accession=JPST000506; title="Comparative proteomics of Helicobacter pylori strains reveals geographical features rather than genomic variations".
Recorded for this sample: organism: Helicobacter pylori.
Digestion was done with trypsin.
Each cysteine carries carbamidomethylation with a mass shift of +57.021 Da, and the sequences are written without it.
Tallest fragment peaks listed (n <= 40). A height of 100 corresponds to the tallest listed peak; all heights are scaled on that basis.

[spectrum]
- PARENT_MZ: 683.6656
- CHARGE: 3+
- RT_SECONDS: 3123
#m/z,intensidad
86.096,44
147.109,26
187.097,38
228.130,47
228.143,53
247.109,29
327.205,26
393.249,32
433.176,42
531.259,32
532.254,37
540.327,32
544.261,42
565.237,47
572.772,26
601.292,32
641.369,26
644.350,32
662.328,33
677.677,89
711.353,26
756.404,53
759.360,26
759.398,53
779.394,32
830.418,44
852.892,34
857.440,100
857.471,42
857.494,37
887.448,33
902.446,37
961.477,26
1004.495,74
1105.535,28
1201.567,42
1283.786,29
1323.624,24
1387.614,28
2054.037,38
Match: VQVM[Oxidation]GIDAGGTM[Oxidation]TDTFFVK
ID confidence: 99%
Other possibilities: none found
Mods: oxidation on M4 and oxidation on M12
Chemical formula: C89H141N21O30S2
Calculated mass: 2047.9595 Da
Precursor mass error: +7.6 ppm
Share of listed intensity explained: 56%
Bond coverage: 14 of 18
Neutral mass: 2047.975 Da
Annotation: 393.249 (y3 +FVK) | 540.327 (y4 +F) | 641.369 (y5 +T) | 756.404 (y6 +D) | 857.440 (y7 +T) | 1004.495 (y8 +M[Oxidation]) | 1105.535 (y9 +T) | 228.130 (b2 +VQ) | 327.205 (b3 +V) | 531.259 (b5 +M[Oxidation]G) | 644.350 (b6 +I) | 759.360 (b7 +D) | 830.418 (b8 +A) | 887.448 (b9 +G) | 544.261 (y9-H2O(2+)) | 572.772 (y10-H2O(2+)) | 1201.567 (y11-H2O) | 601.292 (y11-H2O(2+)) | 1387.614 (y13-H2O) | 852.892 (y16-H2O(2+)) | 433.176 (int M[Oxidation]GID) | 86.096 (imm. L/I)